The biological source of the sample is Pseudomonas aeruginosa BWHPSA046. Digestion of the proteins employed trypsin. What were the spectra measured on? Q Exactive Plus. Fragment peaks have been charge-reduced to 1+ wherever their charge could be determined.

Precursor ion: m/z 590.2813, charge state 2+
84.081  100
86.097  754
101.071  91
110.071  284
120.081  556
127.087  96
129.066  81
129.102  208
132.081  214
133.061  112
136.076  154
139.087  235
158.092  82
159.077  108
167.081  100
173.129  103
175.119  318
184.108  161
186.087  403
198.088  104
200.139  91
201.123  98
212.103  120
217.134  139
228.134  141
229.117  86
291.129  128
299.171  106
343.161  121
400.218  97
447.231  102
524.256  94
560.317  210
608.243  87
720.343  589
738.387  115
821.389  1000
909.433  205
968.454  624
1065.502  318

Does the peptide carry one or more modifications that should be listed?
Yes, this peptide carries carbamidomethylation on the N-terminus and carbamidomethylation on C5.

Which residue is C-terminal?
R, arginine.

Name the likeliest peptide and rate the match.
{"[+57.0215]-GPFTC[+57.0215]LNSAR": "good, 85%"}

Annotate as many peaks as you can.
86.097 = immonium L/I; 120.081 = immonium F; 158.092 = y(1)-NH3; 159.077 = internal SA; 175.119 = y(1); 184.108 = a(2); 200.139 = internal LN-CO; 212.103 = b(2); 228.134 = internal LN; 447.231 = y(4); 524.256 = y(9)-H2O++; 560.317 = y(5); 720.343 = y(6); 821.389 = y(7); 968.454 = y(8); 1065.502 = y(9)

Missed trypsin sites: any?
Zero missed sites.

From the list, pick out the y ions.
y1, y4, y5, y6, y7, y8 and y9.